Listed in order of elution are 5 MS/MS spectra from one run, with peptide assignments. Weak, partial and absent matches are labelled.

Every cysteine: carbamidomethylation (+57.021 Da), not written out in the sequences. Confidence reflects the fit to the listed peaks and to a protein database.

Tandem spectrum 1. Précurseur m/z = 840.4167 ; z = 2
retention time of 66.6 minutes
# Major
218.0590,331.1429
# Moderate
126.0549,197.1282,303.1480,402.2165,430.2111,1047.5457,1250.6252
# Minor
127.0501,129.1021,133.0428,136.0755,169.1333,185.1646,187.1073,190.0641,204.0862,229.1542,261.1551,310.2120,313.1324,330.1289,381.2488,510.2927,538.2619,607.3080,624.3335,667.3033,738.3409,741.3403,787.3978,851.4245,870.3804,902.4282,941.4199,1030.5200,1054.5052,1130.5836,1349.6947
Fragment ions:
- 261.1551: y2 +NK
- 741.3403: y4 +N[+203.0794]Y
- 870.3804: y5 +E
- 941.4199: y6 +A
- 1054.5052: y7 +L
- 1250.6252: y9 +PV
- 1349.6947: y10 +V
- 218.0590: b2 +CG
- 331.1429: b3 +L
- 430.2111: b4 +V
- 129.1021: y1-H2O
- 313.1324: b3-H2O
- 133.0428: a1
- 190.0641: a2
- 303.1480: a3
- 402.2165: a4
- 169.1333: internal-VP-CO
- 197.1282: internal-VP
- 310.2120: internal-LVP
- 381.2488: internal-PVLA
- 510.2927: internal-PVLAE
- 136.0755: immonium Y
Suggested sequence: CGLVPVLAEN[+203.0794]YNK
P(correct): 75%

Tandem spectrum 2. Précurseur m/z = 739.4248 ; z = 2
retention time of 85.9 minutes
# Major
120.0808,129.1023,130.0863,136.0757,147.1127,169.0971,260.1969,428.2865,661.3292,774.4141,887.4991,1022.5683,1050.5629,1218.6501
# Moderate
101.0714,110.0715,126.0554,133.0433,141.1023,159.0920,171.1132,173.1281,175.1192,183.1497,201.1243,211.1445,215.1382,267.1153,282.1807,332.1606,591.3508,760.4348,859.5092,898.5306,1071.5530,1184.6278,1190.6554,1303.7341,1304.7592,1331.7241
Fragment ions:
- 147.1127: y1 +K
- 260.1969: y2 +I
- 428.2865: y4 +PA
- 591.3508: y5 +Y
- 661.3292: b5
- 774.4141: b6 +L
- 887.4991: b7 +L
- 1050.5629: b8 +Y
- 1218.6501: b10 +PA
- 1331.7241: b11 +I
- 129.1023: y1-H2O
- 130.0863: y1-NH3
- 1190.6554: y10-H2O
- 1303.7341: y11-H2O
- 859.5092: a7
- 1022.5683: a8
- 141.1023: internal-PA-CO
- 169.0971: internal-PA
- 282.1807: internal-PAI
- 332.1606: internal-YPA
- 120.0808: immonium F
- 136.0757: immonium Y
Suggested sequence: RLEFDLLYPAIK
P(correct): 99%
Mods: none
Monoisotopic mass: 1476.8341 Da
Bonds covered: 6 of 11

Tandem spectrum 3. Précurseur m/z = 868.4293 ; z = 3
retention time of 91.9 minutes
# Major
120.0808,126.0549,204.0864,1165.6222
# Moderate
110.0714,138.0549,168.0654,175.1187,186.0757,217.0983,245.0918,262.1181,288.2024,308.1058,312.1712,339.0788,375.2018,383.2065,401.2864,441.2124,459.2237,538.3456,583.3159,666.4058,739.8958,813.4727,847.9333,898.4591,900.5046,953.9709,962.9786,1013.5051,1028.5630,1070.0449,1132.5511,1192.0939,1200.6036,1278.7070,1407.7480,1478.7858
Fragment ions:
- 175.1187: y1 +R
- 288.2024: y2 +L
- 459.2237: y8++
- 898.4591: y15++
- 953.9709: y16-NH3++
- 110.0714: immonium H
- 120.0808: immonium F
Suggested sequence: NIQVSHQEFSKMKQSNNEANLR isolated at M+1
P(correct): 40%

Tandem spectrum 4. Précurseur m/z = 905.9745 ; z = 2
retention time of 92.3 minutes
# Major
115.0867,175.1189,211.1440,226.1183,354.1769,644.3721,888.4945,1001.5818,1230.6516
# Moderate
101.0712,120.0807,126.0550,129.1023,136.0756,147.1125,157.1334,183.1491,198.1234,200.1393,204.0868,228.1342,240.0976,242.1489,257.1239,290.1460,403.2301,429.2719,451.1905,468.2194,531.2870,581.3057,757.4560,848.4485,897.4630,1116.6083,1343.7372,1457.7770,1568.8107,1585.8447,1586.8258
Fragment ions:
- 175.1189: y1 +R
- 290.1460: y2 +D
- 403.2301: y3 +L
- 531.2870: y4 +Q
- 644.3721: y5 +L
- 757.4560: y6 +L
- 888.4945: y7 +M
- 1001.5818: y8 +L
- 1116.6083: y9 +D
- 1230.6516: y10 +N
- 1343.7372: y11 +L
- 1457.7770: y12 +N
- 1585.8447: y13 +Q
- 226.1183: b2 +PQ
- 354.1769: b3 +Q
- 468.2194: b4 +N
- 581.3057: b5 +L
- 1568.8107: y13-NH3
- 848.4485: y14-H2O++
- 451.1905: b4-NH3
- 198.1234: a2
- 897.4630: p-NH3++
- 200.1393: internal-NL-CO
- 228.1342: internal-NL
- 242.1489: internal-LQ
- 257.1239: internal-QQ
- 101.0712: immonium Q
Suggested sequence: PQQNLNDLMLLQLDR
P(correct): 99%
Mods: none
Monoisotopic mass: 1809.9407 Da
Bonds covered: 13 of 14

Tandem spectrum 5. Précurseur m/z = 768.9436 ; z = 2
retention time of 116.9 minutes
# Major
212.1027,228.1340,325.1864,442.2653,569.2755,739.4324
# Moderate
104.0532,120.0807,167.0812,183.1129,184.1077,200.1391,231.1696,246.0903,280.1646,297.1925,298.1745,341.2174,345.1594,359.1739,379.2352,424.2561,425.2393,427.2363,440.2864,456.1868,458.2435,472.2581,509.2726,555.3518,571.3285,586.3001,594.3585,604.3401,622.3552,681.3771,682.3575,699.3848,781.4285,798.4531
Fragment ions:
- 231.1696: y2 +LV
- 442.2653: y4 +PN
- 555.3518: y5 +L
- 739.4324: y7 +PS
- 228.1340: b2 +QV
- 359.1739: b3 +M
- 586.3001: b5 +NL
- 699.3848: b6 +L
- 798.4531: b7 +V
- 424.2561: y4-H2O
- 425.2393: y4-NH3
- 456.1868: b4-NH3
- 569.2755: b5-NH3
- 681.3771: b6-H2O
- 682.3575: b6-NH3
- 781.4285: b7-NH3
- 200.1391: a2
- 184.1077: internal-PN-CO
- 212.1027: internal-PN
- 246.0903: internal-MN
- 280.1646: internal-PSL-H2O
- 298.1745: internal-PSL
- 325.1864: internal-LPN
- 341.2174: internal-NLL
- 345.1594: internal-VMN
- 440.2864: internal-NLLV
- 458.2435: internal-VMNL
- 472.2581: internal-MNLL
- 509.2726: internal-PSLPN
- 622.3552: internal-PSLPNL
- 104.0532: immonium M
Suggested sequence: QVMNLLVPSLPNLV
P(correct): 99%
Mods: none
Monoisotopic mass: 1535.8745 Da
Bonds covered: 8 of 13

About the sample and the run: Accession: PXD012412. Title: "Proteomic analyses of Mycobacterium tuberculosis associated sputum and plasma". The study's record names Mycobacterium tuberculosis and Homo sapiens. Proteins digested by filter-aided sample preparation (FASP) with trypsin; shotgun LC-MS/MS on an Ultimate 3000 nano-LC coupled to a Q Exactive mass spectrometer, data-dependent acquisition. Protease for the digest: trypsin. These are HCD spectra acquired on Q Exactive.